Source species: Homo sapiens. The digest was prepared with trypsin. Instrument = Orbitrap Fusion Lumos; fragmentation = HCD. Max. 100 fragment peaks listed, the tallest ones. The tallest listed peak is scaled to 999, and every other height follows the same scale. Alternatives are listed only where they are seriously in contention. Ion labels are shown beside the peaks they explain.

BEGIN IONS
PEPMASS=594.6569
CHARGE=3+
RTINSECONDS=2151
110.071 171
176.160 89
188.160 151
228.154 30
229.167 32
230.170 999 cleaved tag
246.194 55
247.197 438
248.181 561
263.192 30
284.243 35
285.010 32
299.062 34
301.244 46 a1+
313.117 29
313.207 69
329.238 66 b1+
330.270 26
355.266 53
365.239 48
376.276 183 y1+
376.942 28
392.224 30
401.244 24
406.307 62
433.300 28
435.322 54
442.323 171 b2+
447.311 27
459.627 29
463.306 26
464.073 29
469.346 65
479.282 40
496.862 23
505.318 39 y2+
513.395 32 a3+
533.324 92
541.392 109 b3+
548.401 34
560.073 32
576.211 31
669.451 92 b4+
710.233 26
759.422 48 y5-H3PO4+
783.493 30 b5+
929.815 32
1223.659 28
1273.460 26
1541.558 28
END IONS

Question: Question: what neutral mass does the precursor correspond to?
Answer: With 1.00728 as the proton mass, (m/z − 1.00728) × 3 = 1780.949 Da.

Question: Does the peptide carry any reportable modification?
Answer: Yes. To be listed: a TMT 6/10/11-plex tag on the N-terminus, phosphorylation on S9 and a TMT 6/10/11-plex tag on K12.

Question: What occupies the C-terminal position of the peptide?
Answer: K, lysine.

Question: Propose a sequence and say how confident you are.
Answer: {"[TMT6plex]-VLVQNAAGS[Phospho]QEK[TMT6plex]": "secure"}

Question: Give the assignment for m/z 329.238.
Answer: You are looking at b1+ at m/z 329.238, which corresponds to the first residue (V), charge 1+.